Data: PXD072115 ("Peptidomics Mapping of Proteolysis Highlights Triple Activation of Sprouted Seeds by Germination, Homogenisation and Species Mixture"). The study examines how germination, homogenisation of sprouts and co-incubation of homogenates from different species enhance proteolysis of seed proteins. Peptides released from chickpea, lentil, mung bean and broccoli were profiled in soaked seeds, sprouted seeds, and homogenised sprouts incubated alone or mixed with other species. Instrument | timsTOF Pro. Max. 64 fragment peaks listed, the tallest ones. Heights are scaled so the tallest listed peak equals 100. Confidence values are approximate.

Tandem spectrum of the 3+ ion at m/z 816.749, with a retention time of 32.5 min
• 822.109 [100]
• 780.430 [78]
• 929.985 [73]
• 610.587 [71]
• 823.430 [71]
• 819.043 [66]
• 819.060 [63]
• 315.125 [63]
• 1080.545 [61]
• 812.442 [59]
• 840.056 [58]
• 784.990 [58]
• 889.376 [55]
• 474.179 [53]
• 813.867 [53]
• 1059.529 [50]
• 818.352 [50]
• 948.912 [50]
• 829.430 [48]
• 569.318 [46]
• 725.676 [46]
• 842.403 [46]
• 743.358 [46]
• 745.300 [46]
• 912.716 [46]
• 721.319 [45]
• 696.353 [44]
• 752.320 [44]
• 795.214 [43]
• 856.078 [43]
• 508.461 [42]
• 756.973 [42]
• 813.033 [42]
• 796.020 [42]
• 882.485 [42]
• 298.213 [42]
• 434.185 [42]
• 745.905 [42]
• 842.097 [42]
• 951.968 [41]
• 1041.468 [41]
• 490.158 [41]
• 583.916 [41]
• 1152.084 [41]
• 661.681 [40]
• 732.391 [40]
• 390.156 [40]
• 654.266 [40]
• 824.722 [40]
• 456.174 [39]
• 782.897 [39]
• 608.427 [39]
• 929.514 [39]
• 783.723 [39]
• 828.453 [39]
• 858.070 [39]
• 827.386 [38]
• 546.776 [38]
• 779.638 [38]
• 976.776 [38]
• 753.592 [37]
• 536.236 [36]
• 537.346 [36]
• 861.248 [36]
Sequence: IATPANWKPGDPVVISPDVTNEQ, tentative, 45%; else none of these, tentative, 55%
Ion assignments:
  780.430 b15++
  929.985 b18++
  889.376 y8
  474.179 y4-NH3
  882.485 b8
  390.156 y3